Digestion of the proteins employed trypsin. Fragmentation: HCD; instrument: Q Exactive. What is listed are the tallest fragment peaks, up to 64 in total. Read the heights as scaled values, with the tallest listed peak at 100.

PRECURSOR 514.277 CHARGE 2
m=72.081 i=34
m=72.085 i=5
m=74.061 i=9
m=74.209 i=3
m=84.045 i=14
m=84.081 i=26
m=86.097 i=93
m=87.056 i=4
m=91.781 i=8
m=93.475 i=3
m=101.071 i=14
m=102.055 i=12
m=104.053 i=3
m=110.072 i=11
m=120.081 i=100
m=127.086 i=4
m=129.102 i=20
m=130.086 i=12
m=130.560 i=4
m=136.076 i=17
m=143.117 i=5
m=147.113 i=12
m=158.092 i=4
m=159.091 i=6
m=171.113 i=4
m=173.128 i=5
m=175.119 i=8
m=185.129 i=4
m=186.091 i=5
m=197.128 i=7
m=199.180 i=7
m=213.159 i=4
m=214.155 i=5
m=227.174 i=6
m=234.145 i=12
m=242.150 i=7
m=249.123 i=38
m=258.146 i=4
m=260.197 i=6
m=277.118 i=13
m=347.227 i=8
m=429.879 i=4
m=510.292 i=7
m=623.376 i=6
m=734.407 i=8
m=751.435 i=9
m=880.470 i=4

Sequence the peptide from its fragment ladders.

Precursor neutral mass is 1026.539 Da (m/z 514.277, charge state 2+).

Reading the y ions from the C-terminus, with water plus a proton (19.018) as the start:
y1 147.113: +128.095 = K
y2 234.145: +87.032 = S
y3 347.227: +113.082 = L/I
y4 510.292: +163.065 = Y
y5 623.376: +113.084 = L/I
y6 751.435: +128.059 = Q
y7 880.470: +129.035 = E
The whole peptide (MH+) lies 147.08 above the last y ion, matching F

The matched sequence, FEQIYLSK, has a theoretical mass of 1026.539 Da. The steps do not tell L from I, so the letters chosen there are not shown by the ladders.

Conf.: confident
Fragment ions: 84.045 (immonium E-H2O), 84.081 (immonium K-NH3), 86.097 (immonium L/I), 101.071 (immonium Q), 102.055 (immonium E), 120.081 (immonium F), 129.102 (y1-H2O), 130.086 (y1-NH3), 136.076 (immonium Y), 147.113 (y1), 214.155 (QI-CO internal), 234.145 (y2), 242.150 (QI internal), 249.123 (a2), 277.118 (b2), 347.227 (y3), 510.292 (y4), 623.376 (y5), 734.407 (y6-NH3), 751.435 (y6), 880.470 (y7)